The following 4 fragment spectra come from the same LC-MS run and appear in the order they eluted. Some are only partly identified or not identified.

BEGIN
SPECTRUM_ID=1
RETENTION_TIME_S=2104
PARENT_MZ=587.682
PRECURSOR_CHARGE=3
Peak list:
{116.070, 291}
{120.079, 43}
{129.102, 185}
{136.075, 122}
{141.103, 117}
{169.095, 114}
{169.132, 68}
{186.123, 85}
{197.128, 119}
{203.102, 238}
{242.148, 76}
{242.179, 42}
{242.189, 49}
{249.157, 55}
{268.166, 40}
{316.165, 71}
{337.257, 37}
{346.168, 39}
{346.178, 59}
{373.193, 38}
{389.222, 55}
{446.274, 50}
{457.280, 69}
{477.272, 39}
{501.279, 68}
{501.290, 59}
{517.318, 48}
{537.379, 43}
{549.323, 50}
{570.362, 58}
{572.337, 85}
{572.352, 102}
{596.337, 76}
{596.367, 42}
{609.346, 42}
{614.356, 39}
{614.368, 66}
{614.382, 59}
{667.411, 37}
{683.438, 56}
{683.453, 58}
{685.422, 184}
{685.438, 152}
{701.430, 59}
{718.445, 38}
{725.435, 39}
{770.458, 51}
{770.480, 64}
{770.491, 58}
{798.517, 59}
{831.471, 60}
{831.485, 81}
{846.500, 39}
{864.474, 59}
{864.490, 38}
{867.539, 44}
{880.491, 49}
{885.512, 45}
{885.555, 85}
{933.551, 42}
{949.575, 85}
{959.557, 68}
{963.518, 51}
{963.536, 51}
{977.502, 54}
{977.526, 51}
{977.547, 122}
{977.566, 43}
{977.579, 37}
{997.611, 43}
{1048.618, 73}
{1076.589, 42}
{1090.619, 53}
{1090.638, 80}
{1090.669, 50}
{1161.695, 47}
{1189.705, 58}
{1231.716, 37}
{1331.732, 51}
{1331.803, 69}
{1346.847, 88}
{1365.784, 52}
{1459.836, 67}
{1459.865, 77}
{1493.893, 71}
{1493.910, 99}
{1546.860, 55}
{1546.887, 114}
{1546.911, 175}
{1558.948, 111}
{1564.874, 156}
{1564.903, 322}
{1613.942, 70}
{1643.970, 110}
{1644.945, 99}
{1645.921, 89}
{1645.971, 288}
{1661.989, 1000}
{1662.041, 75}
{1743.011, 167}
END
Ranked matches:
* VAPQARALAALVPGVTQV: 25%
* KRTLAHGALAQLGSLQP: 10%
* another sequence or form: 65%
Another sequence also explains some of the peaks.
Assignments (first sequence): 1661.989 y17 | 1643.970 b17 | 572.352 b12-H2O^2+ | 1644.945 y17-NH3 | 1645.921 y17-NH3 isotope | 949.575 b10 | 831.485 y17^2+ | 1493.893 y15 | 683.438 y14^2+ | 1365.784 y14 | 446.274 y4 | 1161.695 b12 | 268.166 b3

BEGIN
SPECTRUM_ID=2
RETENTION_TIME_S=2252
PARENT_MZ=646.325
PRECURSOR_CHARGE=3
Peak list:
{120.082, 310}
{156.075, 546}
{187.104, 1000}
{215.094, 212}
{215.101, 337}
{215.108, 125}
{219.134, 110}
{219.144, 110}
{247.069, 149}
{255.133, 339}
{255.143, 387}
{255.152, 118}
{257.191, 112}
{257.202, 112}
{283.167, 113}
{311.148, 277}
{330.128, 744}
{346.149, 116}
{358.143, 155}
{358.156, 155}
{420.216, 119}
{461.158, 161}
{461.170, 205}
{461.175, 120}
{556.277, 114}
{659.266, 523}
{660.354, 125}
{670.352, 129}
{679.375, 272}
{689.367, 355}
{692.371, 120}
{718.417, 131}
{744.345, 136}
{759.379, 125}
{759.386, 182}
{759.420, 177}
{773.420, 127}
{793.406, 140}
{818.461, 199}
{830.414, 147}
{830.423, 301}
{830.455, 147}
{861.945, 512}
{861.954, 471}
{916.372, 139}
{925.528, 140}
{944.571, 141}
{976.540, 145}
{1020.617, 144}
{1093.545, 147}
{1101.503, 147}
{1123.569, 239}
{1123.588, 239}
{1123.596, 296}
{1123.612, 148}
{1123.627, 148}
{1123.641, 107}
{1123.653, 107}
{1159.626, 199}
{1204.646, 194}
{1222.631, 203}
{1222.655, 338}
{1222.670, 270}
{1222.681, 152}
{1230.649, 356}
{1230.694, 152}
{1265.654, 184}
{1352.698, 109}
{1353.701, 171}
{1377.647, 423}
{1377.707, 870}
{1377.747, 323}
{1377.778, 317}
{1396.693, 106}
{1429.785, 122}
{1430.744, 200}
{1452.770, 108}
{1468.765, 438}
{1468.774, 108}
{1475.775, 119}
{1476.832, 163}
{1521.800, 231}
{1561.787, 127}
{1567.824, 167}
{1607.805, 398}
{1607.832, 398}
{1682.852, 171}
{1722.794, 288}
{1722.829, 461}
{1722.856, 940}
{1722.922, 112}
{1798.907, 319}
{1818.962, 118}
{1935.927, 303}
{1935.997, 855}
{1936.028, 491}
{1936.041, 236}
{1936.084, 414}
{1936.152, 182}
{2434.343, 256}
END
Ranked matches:
* DVDMVFASFIRKASDVH: 99%
Assignments: 187.104 a2 | 1722.856 y15 | 330.128 b3 | 156.075 y1 | 861.945 y15^2+ | 1607.832 y14 | 255.143 y2 | 1230.649 y11 | 689.367 y12^2+ | 215.101 b2 | 1377.747 y12 | 120.082 imm(F) | 461.170 b4 | 1159.626 y10 | 1682.852 b15 | 1567.824 b14 | 1476.832 y13 | 925.528 y8 | 346.149 int VDM

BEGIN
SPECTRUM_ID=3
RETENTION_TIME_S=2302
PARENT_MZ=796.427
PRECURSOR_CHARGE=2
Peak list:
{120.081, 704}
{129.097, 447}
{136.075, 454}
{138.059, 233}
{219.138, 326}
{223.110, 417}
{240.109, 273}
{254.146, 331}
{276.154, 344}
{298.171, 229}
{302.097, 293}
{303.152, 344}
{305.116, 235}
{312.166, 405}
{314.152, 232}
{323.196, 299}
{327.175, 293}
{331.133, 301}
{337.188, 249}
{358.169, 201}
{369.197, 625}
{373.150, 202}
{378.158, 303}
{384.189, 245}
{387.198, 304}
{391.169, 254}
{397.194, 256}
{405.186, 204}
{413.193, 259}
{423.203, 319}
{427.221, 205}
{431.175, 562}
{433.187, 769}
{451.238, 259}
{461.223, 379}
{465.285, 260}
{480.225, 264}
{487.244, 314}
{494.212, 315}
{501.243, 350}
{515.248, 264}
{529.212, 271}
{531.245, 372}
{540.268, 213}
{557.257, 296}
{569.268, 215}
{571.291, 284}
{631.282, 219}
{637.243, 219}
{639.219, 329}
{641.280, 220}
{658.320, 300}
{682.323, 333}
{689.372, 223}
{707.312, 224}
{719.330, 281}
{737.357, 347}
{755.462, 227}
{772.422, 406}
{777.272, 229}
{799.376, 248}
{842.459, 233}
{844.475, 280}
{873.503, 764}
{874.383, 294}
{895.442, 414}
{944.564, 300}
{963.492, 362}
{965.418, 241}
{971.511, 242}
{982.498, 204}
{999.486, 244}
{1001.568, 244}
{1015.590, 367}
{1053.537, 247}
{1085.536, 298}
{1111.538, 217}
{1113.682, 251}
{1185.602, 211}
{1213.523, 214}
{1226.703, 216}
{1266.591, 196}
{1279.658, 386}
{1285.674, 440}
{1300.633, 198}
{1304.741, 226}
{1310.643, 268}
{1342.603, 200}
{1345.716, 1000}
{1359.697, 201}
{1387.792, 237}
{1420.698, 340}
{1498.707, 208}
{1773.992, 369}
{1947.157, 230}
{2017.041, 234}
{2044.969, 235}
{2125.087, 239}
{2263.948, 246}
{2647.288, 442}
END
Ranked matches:
* FVTNDAATILRELE: 80%
* another sequence or form: 20%
Assignments: 1345.716 y12 | 873.503 y7 | 120.081 imm(F) | 1015.590 y9 | 944.564 y8 | 719.330 b7 | 755.462 y6-NH3 | 631.282 b6-NH3 | 1185.602 b11-NH3

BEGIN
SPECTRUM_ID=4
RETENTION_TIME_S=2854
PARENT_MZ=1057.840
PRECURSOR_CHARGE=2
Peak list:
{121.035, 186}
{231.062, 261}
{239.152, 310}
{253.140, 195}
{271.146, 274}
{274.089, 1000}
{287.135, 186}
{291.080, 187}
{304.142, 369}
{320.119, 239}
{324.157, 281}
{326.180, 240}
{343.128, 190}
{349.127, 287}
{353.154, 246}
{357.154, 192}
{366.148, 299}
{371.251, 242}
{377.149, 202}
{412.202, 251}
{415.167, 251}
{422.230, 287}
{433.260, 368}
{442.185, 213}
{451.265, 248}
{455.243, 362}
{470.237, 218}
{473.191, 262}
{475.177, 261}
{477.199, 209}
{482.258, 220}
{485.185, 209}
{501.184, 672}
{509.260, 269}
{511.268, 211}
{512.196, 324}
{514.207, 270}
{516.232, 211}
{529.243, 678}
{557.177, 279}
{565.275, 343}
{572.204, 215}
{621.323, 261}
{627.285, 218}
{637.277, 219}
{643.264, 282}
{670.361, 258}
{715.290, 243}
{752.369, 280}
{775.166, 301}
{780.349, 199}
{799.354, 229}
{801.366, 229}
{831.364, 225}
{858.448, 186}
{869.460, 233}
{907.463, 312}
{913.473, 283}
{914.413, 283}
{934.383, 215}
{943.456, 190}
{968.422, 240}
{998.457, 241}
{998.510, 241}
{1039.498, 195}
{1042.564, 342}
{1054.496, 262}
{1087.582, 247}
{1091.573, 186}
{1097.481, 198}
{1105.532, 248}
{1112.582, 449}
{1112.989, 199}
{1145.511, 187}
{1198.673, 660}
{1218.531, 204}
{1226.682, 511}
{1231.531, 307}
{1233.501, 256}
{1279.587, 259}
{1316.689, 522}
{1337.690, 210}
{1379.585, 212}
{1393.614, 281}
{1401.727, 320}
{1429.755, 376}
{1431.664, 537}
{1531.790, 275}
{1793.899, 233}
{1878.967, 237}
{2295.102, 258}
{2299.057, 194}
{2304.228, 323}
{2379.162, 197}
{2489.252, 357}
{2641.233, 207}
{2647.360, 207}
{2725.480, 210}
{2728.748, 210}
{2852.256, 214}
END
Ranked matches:
* DDDDDDDDVGDHDDDHPGM: 35%
* another sequence or form: 65%
Assignments: 304.142 y3 | 231.062 b2

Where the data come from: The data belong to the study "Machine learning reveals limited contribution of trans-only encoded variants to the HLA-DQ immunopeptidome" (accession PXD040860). The sample is from Homo sapiens. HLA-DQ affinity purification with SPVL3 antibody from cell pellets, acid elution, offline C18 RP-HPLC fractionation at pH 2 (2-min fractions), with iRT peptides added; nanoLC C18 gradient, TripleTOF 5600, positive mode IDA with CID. Sample conditions: run type: fraction series; strain: IHW09013; material: HLA-homozygous B lymphoblastoid cells; medium: RPMI with 15% fetal bovine serum and sodium pyruvate; extract: HLA-DQ-bound peptides (SPVL3 antibody affinity eluate); fraction: RP-HPLC fraction 26. These are peptides measured without any protease digest. Analysis was carried out on TripleTOF 5600.